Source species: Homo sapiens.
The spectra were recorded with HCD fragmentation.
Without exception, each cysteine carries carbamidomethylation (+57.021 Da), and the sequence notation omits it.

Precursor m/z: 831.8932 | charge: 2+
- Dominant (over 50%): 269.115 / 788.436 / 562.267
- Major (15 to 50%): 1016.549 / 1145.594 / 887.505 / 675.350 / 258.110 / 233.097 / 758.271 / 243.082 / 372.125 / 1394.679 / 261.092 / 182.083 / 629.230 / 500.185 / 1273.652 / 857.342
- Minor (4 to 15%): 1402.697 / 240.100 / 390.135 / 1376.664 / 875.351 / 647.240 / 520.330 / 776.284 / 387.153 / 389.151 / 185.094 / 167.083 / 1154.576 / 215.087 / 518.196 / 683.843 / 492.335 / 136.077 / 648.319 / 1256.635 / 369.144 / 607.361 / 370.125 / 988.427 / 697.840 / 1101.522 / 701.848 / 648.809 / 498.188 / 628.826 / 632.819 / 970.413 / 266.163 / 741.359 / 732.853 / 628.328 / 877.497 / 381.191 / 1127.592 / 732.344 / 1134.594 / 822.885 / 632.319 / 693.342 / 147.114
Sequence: EMEQEEVLIHGVSY
How sure: 0.99
Modified residues: none
Chemical formula: C72H111N17O26S
Protein match: Kelch-like protein 22 (KLHL22, Q53GT1)
Position in protein: 85-98
Protein's organism: Homo sapiens
Measured neutral mass: 1661.772 Da
Order not fixed by the main ion series: E1-M2, H10-V12
Fragment ions: 136.077 is Imm-Y, 182.083 is y1, 233.097 is a2, 240.100 is int(EQ-H2O), 243.082 is b2-H2O, 258.110 is int(EQ), 261.092 is b2, 269.115 is y2, 369.144 is int(EQE-H2O), 372.125 is b3-H2O, 381.191 is int(HGVS), 387.153 is int(EQE), 389.151 is int(MEQ), 390.135 is b3, 500.185 is b4-H2O, 518.196 is b4, 562.267 is y5, 628.328 is y11-H2O²⁺, 628.826 is y11-H2O²⁺ 13C, 629.230 is b5-H2O, 647.240 is b5, 675.350 is y6, 693.342 is y12-NH3²⁺, 697.840 is b12²⁺, 701.848 is y12²⁺, 732.344 is b13-H2O²⁺, 741.359 is b13²⁺, 758.271 is b6-H2O, 776.284 is b6, 788.436 is y7, 822.885 is prec-H2O²⁺, 857.342 is b7-H2O, 875.351 is b7, 887.505 is y8, 1016.549 is y9, 1101.522 is b9, 1127.592 is y10-H2O, 1145.594 is y10, 1256.635 is y11-NH3, 1273.652 is y11, 1376.664 is b12-H2O, 1394.679 is b12, 1402.697 is y12